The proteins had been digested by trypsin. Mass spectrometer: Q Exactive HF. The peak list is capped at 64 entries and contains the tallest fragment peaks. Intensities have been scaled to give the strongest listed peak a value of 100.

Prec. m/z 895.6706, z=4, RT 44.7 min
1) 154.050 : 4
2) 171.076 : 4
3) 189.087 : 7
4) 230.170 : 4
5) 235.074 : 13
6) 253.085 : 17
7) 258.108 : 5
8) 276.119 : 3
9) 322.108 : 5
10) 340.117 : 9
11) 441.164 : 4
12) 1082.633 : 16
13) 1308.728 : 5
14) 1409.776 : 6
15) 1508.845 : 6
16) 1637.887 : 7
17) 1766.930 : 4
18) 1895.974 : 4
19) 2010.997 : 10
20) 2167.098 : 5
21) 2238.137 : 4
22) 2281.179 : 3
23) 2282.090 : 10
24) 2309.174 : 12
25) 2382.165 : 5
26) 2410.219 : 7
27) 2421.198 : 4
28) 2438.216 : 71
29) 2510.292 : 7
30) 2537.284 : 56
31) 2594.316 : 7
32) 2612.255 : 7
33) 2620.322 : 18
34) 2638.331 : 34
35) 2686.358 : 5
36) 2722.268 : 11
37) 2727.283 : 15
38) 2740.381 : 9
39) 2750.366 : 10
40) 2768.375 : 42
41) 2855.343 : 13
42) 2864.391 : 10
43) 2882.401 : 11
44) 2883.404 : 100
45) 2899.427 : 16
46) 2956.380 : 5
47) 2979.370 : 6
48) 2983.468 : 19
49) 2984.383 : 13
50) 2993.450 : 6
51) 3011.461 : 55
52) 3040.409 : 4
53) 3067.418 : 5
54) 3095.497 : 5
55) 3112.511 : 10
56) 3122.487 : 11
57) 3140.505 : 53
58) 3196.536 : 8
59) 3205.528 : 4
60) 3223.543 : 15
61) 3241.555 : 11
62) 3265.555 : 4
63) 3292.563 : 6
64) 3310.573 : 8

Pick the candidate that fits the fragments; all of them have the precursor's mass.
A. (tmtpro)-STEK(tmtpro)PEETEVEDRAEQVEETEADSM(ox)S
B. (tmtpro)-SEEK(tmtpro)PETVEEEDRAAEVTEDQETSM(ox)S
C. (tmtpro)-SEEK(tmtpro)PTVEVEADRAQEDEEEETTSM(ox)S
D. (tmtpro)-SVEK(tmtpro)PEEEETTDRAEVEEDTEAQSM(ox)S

Option B, (tmtpro)-SEEK(tmtpro)PETVEEEDRAAEVTEDQETSM(ox)S. The number of matched b and y ions is 3 for A, 18 for B, 5 for C and 5 for D.

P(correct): 0.99
Peaks accounted for:
y2: 253.085
y3: 340.117
y4: 441.164
b4: 1082.633
b6: 1308.728
b7: 1409.776
b8: 1508.845
b9: 1637.887
b10: 1766.930
b11: 1895.974
b12: 2010.997
b13: 2167.098
b14: 2238.137
b15: 2309.174
b16: 2438.216
b17: 2537.284
b18: 2638.331
b20: 2882.401
y2-CH4SO: 189.087
y2-H2O: 235.074
y3-CH4SO: 276.119
y3-H2O: 322.108
b16-NH3: 2421.198
b18-H2O: 2620.322
b19-NH3: 2750.366
b20-H2O: 2864.391
b21-NH3: 2993.450
b22-NH3: 3122.487
b23-NH3: 3223.543
b24-NH3: 3310.573
a15: 2281.179
a16: 2410.219
QE internal: 258.108